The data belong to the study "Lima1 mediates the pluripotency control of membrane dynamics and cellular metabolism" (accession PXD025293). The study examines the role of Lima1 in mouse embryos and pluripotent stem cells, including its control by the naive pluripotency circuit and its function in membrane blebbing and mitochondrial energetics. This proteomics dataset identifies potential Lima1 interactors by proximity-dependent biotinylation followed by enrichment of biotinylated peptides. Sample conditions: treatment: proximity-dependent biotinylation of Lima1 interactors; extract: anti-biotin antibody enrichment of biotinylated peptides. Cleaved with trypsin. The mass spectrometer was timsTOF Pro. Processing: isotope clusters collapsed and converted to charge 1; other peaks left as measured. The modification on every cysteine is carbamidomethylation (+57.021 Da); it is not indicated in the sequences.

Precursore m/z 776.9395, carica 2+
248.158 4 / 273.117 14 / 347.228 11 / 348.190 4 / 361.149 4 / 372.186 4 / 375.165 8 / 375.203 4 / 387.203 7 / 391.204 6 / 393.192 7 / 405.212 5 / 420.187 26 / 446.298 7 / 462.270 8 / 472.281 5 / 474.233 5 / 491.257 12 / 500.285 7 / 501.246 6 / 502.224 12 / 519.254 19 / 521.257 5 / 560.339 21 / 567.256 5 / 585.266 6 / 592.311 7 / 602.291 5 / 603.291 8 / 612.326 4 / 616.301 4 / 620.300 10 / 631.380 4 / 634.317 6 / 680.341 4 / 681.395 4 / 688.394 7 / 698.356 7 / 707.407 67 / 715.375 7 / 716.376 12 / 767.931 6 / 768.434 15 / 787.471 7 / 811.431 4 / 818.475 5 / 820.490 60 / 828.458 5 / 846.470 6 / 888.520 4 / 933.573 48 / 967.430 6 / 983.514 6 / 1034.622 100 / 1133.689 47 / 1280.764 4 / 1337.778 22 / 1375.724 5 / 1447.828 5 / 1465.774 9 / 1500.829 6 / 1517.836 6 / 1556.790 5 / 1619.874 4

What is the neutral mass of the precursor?
Using (m/z − 1.00728) × 2, the mass is 1551.864 Da.

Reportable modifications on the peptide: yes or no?
None to report.

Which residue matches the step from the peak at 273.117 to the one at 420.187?
The interval measures 147.070 and matches phenylalanine (F), residue mass 147.068.

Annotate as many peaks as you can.
248.158 y2
347.228 y3
446.298 y4
560.339 y5
707.407 y6
820.490 y7
933.573 y8
1034.622 y9
1133.689 y10
1280.764 y11
1337.778 y12
273.117 b3
420.187 b4
519.254 b5
620.300 b6
846.470 b8
1447.828 y13-18
501.246 b5-18
502.224 b5-17
602.291 b6-18
715.375 b7-18
828.458 b8-18
491.257 a5
592.311 a6
818.475 a8
767.931 parent-18(2+)
348.190 int. FVT
375.203 int. LFN
405.212 int. GFVT

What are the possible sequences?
{"SQGFVTLLFNVVTK": "99%"}

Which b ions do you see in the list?
b3, b4, b5, b6 and b8.

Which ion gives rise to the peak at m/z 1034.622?
That's y9 at m/z 1034.622, in other words the last 9 residues (TLLFNVVTK), charge 1+.

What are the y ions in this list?
y2, y3, y4, y5, y6, y7, y8, y9, y10, y11 and y12.